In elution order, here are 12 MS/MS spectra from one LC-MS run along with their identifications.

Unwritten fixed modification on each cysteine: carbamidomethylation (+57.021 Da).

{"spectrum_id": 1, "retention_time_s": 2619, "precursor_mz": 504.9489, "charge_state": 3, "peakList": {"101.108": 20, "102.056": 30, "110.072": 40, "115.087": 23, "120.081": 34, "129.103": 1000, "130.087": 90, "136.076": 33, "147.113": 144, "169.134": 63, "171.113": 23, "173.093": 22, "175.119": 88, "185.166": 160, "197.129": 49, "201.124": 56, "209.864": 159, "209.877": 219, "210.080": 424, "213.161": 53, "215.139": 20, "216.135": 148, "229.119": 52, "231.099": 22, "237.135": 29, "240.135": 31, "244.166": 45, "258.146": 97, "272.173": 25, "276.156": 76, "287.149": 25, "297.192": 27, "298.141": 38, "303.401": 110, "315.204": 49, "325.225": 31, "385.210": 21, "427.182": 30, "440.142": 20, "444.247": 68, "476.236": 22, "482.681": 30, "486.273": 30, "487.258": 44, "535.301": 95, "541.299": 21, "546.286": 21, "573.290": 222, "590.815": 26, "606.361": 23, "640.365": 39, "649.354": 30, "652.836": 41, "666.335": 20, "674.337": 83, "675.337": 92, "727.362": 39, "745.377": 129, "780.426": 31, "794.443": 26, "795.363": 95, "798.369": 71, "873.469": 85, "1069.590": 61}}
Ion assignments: 147.113 is y1 +K, 276.156 is y2 +E, 476.236 is y4 +AE, 573.290 is y5 +P, 287.149 is y5^2, 674.337 is y6 +T, 745.377 is y7 +A, 873.469 is y8 +K, 1069.590 is y10 +PV, 535.301 is y10^2, 649.354 is y12^2 +VE, 216.135 is b2 +SK, 315.204 is b3 +V, 444.247 is b4 +E, 541.299 is b5 +P, 640.365 is b6 +V, 129.103 is y1-H2O, 130.087 is y1-NH3, 258.146 is y2-H2O, 727.362 is y7-H2O, 590.815 is y11-H2O^2, 297.192 is b3-H2O, 298.141 is int(PAE), 325.225 is int(PVK), 427.182 is int(PAEE), 101.108 is imm(K), 102.056 is imm(E)
Top candidate: SKVEPVKATPAEEK, 0.99
Modifications: none
Protein match: MICOS complex subunit Mic60 (Mitofilin, P91928)
Protein positions: 170-183

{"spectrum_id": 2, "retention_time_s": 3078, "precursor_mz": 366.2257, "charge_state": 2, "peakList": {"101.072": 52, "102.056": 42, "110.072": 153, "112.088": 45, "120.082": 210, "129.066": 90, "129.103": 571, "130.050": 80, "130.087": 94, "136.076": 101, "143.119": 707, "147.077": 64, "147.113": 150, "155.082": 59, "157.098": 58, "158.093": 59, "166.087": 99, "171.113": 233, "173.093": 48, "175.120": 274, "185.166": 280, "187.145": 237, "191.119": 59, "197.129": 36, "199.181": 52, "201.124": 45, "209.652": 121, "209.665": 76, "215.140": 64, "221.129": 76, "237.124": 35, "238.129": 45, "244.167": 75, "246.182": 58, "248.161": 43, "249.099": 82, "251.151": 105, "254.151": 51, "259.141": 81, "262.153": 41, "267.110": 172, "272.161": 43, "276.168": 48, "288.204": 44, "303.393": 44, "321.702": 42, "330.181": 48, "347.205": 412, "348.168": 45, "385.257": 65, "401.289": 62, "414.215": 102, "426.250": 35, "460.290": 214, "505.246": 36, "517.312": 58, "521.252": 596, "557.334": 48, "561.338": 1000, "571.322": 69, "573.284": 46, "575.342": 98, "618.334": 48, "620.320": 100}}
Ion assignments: 175.120 is y1 +R, 276.168 is y2 +T, 347.205 is y3 +A, 460.290 is y4 +I, 561.338 is y5 +T, 171.113 is b2 +AV, 272.161 is b3 +T, 557.334 is b6 +IAT, 158.093 is y1-NH3, 259.141 is y2-NH3, 330.181 is y3-NH3, 321.702 is y6-H2O^2, 254.151 is b3-H2O, 143.119 is a2, 244.167 is a3, 155.082 is int(AT-H2O), 173.093 is int(AT), 187.145 is int(TI-CO), 197.129 is int(TI-H2O), 201.124 is int(VT), 215.140 is int(TI), 112.088 is imm(R-NH3)
Top candidate: AVTIATR, 0.98
Modifications: none
Protein match: Acyl-coenzyme A oxidase (Acox3, B7Z028)
Protein positions: 353-359

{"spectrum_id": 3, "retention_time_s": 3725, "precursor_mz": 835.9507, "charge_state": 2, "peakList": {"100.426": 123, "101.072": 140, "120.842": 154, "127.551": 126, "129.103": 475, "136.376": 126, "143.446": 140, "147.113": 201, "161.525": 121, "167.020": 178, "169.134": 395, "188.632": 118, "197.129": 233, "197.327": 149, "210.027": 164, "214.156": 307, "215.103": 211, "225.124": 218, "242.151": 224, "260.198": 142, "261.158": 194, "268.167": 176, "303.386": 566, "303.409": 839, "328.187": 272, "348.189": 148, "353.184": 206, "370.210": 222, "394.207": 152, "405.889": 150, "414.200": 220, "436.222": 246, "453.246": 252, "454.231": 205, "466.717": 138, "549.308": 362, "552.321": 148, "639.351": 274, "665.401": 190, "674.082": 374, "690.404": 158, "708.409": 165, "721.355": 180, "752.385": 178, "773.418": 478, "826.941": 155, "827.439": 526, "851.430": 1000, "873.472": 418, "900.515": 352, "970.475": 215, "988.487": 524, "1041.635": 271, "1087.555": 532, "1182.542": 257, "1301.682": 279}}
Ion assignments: 147.113 is y1 +K, 261.158 is y2 +N, 348.189 is y3 +S, 639.351 is y5 +KY, 851.430 is y7 +PD, 988.487 is y8 +H, 1087.555 is y9 +V, 1301.682 is y11 +TI, 242.151 is b2 +QL, 370.210 is b3 +Q, 129.103 is y1-H2O, 970.475 is y8-H2O, 225.124 is b2-NH3, 353.184 is b3-NH3, 453.246 is b4-H2O, 454.231 is b4-NH3, 665.401 is b6-H2O, 101.072 is a1, 214.156 is a2, 826.941 is precursor-H2O^2, 827.439 is precursor-NH3^2
Top candidate: QLQTIVHPDKYSNK, 0.99
Modifications: none
Protein match: Heat shock protein cognate 20 (Hsc20, A8JNT7)
Protein positions: 99-112

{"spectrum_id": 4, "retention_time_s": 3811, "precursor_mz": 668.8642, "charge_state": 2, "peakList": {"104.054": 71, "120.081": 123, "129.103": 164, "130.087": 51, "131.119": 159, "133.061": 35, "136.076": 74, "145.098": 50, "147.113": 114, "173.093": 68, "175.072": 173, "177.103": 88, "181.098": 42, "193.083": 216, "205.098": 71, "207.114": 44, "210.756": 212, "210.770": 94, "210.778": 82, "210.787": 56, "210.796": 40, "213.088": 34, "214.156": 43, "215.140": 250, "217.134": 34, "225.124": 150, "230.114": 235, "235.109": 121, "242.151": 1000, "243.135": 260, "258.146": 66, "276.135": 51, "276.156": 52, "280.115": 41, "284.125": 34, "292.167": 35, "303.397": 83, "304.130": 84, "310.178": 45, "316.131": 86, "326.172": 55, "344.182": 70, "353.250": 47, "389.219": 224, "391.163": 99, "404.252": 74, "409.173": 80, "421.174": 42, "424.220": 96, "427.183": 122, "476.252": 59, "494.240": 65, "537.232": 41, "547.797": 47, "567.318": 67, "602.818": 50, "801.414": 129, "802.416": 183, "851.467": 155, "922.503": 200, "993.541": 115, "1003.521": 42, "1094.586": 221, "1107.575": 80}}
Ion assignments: 147.113 is y1 +K, 276.156 is y2 +E, 404.252 is y3 +K, 567.318 is y4 +Y, 851.467 is y7 +GNL, 922.503 is y8 +A, 993.541 is y9 +A, 1094.586 is y10 +T, 547.797 is y10^2, 243.135 is b2 +LE, 344.182 is b3 +T, 129.103 is y1-H2O, 130.087 is y1-NH3, 258.146 is y2-H2O, 225.124 is b2-H2O, 326.172 is b3-H2O, 215.140 is a2, 136.076 is imm(Y)
Top candidate: LETAAGNLYKEK, 0.99
Modifications: none

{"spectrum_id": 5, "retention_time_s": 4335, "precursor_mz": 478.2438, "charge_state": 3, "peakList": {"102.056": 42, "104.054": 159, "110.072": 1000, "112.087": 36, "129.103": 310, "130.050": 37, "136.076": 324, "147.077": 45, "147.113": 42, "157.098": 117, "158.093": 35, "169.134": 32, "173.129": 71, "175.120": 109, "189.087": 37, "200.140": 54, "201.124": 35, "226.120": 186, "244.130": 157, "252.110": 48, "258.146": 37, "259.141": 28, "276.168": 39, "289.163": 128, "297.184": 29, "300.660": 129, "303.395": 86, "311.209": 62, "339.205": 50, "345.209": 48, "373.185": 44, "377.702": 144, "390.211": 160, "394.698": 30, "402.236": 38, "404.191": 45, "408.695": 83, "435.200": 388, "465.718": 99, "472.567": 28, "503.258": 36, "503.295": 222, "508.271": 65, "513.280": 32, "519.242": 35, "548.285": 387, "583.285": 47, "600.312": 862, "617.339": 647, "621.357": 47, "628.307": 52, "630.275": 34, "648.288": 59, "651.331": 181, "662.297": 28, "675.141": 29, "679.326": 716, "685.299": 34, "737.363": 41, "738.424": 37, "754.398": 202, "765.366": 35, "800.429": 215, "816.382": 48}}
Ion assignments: 175.120 is y1 +R, 276.168 is y2 +T, 390.211 is y3 +N, 503.295 is y4 +I, 617.339 is y5 +N, 754.398 is y6 +H, 377.702 is y6^2, 435.200 is b3 +RYD, 548.285 is b4 +L, 679.326 is b5 +M, 816.382 is b6 +H, 408.695 is b6^2, 465.718 is b7^2 +N, 158.093 is y1-NH3, 259.141 is y2-NH3, 373.185 is y3-NH3, 600.312 is y5-NH3, 300.660 is y5-NH3^2, 662.297 is b5-NH3, 651.331 is a5, 472.567 is precursor-NH3^3, 252.110 is int(HN), 104.054 is imm(M), 110.072 is imm(H), 112.087 is imm(R-NH3), 136.076 is imm(Y)
Top candidate: RYDLMHNINTR, 0.99
Modifications: none
Protein match: Hydroxysteroid dehydrogenase-like protein 2 (Hsdl2, Q9VB10)
Protein positions: 116-126

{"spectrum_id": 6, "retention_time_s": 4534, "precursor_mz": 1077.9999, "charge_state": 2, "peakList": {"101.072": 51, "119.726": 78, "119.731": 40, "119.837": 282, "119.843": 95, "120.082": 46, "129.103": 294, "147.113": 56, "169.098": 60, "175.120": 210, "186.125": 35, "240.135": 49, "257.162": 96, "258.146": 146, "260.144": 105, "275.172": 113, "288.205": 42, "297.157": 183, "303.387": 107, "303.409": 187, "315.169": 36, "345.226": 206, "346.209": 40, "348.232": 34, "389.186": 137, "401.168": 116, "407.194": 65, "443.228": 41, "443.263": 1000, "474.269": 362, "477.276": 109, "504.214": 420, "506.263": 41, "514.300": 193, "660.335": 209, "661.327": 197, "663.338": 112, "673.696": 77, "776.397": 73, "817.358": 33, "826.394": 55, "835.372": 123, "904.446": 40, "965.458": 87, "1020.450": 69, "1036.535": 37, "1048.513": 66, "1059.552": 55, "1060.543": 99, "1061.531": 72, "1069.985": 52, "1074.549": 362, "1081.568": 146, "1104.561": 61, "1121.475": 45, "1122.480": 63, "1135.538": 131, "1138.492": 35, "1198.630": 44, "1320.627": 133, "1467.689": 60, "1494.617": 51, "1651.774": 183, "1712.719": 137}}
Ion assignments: 147.113 is y1 +K, 275.172 is y2 +Q, 346.209 is y3 +A, 443.263 is y4 +P, 514.300 is y5 +A, 776.397 is y7 +DF, 904.446 is y8 +Q, 1048.513 is y10 +GS, 1135.538 is y11 +S, 1320.627 is y13 +GQ, 1467.689 is y14 +F, 1651.774 is y16 +PS, 826.394 is y16^2, 260.144 is b2 +MK, 389.186 is b3 +E, 504.214 is b4 +D, 835.372 is b7 +PSF, 1020.450 is b9 +GQ, 1494.617 is b14, 1712.719 is b16 +FA, 129.103 is y1-H2O, 257.162 is y2-H2O, 258.146 is y2-NH3, 817.358 is b7-H2O, 169.098 is int(AP), 240.135 is int(APA), 297.157 is int(PAQ), 101.072 is imm(Q), 120.082 is imm(F)
Top candidate: MKEDPSFGQSGSQDFAPAQK, 0.99
Modifications: none

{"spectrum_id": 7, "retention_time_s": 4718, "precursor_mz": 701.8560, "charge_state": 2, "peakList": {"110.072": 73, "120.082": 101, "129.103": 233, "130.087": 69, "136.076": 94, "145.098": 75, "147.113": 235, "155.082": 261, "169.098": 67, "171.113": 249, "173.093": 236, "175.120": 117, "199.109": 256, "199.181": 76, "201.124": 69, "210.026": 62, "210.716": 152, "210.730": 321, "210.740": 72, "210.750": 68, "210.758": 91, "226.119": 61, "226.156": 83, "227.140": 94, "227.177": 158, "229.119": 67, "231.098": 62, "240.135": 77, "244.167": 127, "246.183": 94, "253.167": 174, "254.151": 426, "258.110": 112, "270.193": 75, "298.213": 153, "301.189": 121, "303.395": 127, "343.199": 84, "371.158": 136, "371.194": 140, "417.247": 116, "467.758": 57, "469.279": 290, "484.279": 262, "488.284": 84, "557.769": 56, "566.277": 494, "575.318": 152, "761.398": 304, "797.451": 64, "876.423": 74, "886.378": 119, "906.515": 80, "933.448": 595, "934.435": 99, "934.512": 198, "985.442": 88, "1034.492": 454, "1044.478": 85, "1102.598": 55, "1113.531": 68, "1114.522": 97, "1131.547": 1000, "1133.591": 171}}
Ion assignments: 147.113 is y1 +K, 246.183 is y2 +V, 488.284 is y4 +NQ, 575.318 is y5 +S, 761.398 is y6 +W, 876.423 is y7 +D, 933.448 is y8 +G, 1034.492 is y9 +T, 1131.547 is y10 +P, 566.277 is y10^2, 173.093 is b2 +AT, 129.103 is y1-H2O, 130.087 is y1-NH3, 1113.531 is y10-H2O, 1114.522 is y10-NH3, 557.769 is y10-NH3^2, 155.082 is b2-H2O, 254.151 is b3-H2O, 145.098 is a2, 244.167 is a3, 171.113 is int(PT-CO), 199.109 is int(PT), 201.124 is int(TV), 371.158 is int(PTGD)
Top candidate: ATVPTGDWSNQVK, 0.99
Modifications: none
Protein match: [Pyruvate dehydrogenase (acetyl-transferring)] kinase, mitochondrial (Pdk, P91622)
Protein positions: 389-401
Further peaks fit a co-eluting peptide: LRPLWMHPAGPK, 2+, precursor 701.89. Ions: 270.193 is b2, 301.189 is y3, 469.279 is y5, 797.451 is b6, 934.512 is b7, 1102.598 is b9, 1133.591 is y10

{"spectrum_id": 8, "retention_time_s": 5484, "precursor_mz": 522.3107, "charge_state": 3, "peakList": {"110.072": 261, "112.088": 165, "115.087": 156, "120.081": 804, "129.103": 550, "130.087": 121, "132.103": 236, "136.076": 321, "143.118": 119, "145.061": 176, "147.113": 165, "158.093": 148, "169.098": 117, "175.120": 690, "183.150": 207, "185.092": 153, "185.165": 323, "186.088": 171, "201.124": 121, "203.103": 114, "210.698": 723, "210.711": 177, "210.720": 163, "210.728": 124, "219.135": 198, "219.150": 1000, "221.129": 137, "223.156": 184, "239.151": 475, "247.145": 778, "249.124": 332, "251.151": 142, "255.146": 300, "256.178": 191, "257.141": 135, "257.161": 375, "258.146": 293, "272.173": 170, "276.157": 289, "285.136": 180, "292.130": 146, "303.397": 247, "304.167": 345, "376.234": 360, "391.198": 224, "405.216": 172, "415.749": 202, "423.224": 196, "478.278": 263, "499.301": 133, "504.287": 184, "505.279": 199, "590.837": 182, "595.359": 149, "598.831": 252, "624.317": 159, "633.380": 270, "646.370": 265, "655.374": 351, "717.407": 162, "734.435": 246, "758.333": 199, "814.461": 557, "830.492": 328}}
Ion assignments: 175.120 is y1 +R, 272.173 is y2 +P, 499.301 is y4 +NL, 646.370 is y5 +F, 717.407 is y6 +A, 814.461 is y7 +P, 598.831 is y10^2 +PER, 655.374 is y11^2 +L, 256.178 is b2 +VR, 595.359 is b5 +LPE, 376.234 is b6^2 +R, 590.837 is b10^2, 158.093 is y1-NH3, 255.146 is y2-NH3, 239.151 is b2-NH3, 734.435 is b6-NH3, 112.088 is imm(R-NH3), 120.081 is imm(F)
Top candidate: VRLPERPAFNLPR, 0.99
Modifications: none

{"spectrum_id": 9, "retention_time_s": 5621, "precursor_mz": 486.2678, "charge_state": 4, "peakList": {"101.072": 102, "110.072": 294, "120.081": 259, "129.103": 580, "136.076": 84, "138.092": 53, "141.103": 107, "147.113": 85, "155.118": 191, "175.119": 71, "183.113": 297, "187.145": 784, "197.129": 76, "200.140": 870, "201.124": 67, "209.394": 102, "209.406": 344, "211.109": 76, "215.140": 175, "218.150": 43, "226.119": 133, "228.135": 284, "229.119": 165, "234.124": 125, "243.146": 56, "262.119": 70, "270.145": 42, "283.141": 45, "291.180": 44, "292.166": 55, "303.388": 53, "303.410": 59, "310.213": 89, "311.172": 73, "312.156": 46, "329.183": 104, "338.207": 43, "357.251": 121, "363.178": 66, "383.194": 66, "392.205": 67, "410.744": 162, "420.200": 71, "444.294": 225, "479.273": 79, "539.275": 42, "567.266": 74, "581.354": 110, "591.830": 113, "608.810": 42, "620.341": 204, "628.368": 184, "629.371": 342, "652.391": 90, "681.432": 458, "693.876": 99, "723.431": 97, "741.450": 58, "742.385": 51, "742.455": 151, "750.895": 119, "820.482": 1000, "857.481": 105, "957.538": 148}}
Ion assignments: 175.119 is y1 +R, 444.294 is y4 +GVL, 581.354 is y5 +H, 291.180 is y5^2, 652.391 is y6 +A, 723.431 is y7 +A, 820.482 is y8 +P, 410.744 is y8^2, 957.538 is y9 +H, 479.273 is y9^2, 591.830 is y11^2 +PQ, 620.341 is y12^2 +G, 693.876 is y13^2 +F, 750.895 is y14^2 +N, 228.135 is b2 +NL, 329.183 is b3 +T, 211.109 is b2-NH3, 311.172 is b3-H2O, 312.156 is b3-NH3, 742.385 is b7-H2O, 200.140 is a2, 187.145 is int(LT-CO), 197.129 is int(LT-H2O), 215.140 is int(LT), 226.119 is int(PQ), 234.124 is int(NF-CO), 262.119 is int(NF), 283.141 is int(GPQ), 363.178 is int(PQH), 420.200 is int(GPQH), 101.072 is imm(Q), 110.072 is imm(H), 120.081 is imm(F)
Top candidate: NLTLNFGPQHPAAHGVLR, 0.99
Modifications: none
Protein match: Complex I-49kD (ND-49, Q9V4E0)
Protein positions: 84-101

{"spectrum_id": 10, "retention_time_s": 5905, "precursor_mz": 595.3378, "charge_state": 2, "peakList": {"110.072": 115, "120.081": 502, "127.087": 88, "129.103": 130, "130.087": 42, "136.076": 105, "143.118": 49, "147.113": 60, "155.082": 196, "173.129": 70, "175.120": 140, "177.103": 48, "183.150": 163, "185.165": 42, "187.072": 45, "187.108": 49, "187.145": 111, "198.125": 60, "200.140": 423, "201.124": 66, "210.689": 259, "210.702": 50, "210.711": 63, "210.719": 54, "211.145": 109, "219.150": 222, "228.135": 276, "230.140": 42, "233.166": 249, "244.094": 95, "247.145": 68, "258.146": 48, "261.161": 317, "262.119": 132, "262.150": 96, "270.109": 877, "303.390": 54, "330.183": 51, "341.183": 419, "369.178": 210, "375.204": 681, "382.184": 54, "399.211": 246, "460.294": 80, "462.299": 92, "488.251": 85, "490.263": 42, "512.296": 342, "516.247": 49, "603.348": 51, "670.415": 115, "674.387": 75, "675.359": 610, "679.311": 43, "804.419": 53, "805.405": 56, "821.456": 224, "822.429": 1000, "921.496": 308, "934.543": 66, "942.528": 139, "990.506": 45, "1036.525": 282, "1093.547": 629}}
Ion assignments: 147.113 is y1 +K, 490.263 is y4 +SQQ, 603.348 is y5 +L, 674.387 is y6 +A, 821.456 is y7 +F, 934.543 is y8 +L, 129.103 is y1-H2O, 130.087 is y1-NH3, 258.146 is y2-NH3, 228.135 is a3, 120.081 is imm(F)
Top candidate: ASPLFALSQQK, 0.90
Modifications: none
Protein match: NAD kinase 2, mitochondrial (Nadk2, A0A0B4KEG0)
Protein positions: 130-140

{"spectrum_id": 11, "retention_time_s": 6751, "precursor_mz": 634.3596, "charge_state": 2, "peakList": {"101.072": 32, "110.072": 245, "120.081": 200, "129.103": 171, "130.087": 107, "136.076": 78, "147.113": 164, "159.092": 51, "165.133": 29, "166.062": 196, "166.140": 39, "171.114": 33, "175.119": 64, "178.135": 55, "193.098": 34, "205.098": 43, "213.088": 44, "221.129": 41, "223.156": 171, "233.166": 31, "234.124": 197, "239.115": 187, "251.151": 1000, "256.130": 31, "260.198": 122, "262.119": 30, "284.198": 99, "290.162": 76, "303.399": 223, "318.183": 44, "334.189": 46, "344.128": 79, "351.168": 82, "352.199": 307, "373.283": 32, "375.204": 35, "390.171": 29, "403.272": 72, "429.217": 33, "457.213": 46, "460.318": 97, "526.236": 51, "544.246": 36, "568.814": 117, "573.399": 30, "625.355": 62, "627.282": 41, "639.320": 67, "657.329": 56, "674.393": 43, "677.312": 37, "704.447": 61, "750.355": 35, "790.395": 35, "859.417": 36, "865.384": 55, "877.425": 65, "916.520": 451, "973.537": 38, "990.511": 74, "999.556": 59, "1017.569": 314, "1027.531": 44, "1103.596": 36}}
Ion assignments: 147.113 is y1 +K, 260.198 is y2 +L, 373.283 is y3 +L, 460.318 is y4 +S, 573.399 is y5 +I, 704.447 is y6 +M, 916.520 is y8 +PD, 1017.569 is y9 +T, 251.151 is b2 +LH, 352.199 is b3 +T, 129.103 is y1-H2O, 130.087 is y1-NH3, 999.556 is y9-H2O, 568.814 is y10-H2O^2, 334.189 is b3-H2O, 677.312 is b6-H2O, 790.395 is b7-H2O, 877.425 is b8-H2O, 990.511 is b9-H2O, 1103.596 is b10-H2O, 223.156 is a2, 625.355 is precursor-H2O^2, 213.088 is int(PD), 239.115 is int(HT), 344.128 is int(PDM), 457.213 is int(PDMI), 544.246 is int(PDMIS), 657.329 is int(PDMISL), 110.072 is imm(H)
Top candidate: LHTPDMISLLK, 0.99
Modifications: none
Protein match: glutaryl-CoA dehydrogenase (ETF) (152078_at, Q9VMC6)
Protein positions: 344-354

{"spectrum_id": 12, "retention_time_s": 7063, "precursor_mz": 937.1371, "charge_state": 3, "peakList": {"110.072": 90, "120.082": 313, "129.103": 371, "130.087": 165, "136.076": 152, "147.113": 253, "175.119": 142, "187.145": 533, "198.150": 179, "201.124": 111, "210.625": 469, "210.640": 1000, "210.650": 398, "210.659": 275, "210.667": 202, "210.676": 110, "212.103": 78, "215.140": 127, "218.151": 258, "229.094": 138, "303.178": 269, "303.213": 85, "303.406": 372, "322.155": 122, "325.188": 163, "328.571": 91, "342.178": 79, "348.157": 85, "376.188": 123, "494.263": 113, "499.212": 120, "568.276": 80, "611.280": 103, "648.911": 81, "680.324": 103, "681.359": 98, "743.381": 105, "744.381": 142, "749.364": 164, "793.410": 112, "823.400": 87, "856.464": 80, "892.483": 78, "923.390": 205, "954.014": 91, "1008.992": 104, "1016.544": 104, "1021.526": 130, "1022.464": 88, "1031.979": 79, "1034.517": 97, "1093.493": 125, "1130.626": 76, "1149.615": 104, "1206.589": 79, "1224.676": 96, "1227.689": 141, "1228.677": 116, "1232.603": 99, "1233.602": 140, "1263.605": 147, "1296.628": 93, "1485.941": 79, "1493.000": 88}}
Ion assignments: 147.113 is y1 +K, 218.151 is y2 +A, 494.263 is y4 +FE, 680.324 is y6 +GE, 793.410 is y7 +L, 892.483 is y8 +V, 1021.526 is y9 +E, 1149.615 is y10 +K, 1093.493 is b8, 1206.589 is b9 +L, 1263.605 is b10 +G, 749.364 is b12^2 +PH, 1008.992 is b16^2, 1296.628 is b21^2, 129.103 is y1-H2O, 130.087 is y1-NH3, 201.124 is y2-NH3, 322.155 is a2, 348.157 is int(FEA), 110.072 is imm(H), 120.082 is imm(F), 136.076 is imm(Y)
Top candidate: WYETVREELGPHYKEVLGEFEAK, 0.99
Modifications: none

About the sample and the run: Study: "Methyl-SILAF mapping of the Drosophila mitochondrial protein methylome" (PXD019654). The sample was obtained from Drosophila melanogaster. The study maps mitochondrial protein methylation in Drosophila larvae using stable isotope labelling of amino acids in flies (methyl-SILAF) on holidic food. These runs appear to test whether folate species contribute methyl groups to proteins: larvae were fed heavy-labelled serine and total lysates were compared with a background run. The digesting enzyme was trypsin. Fragmentation was carried out by HCD.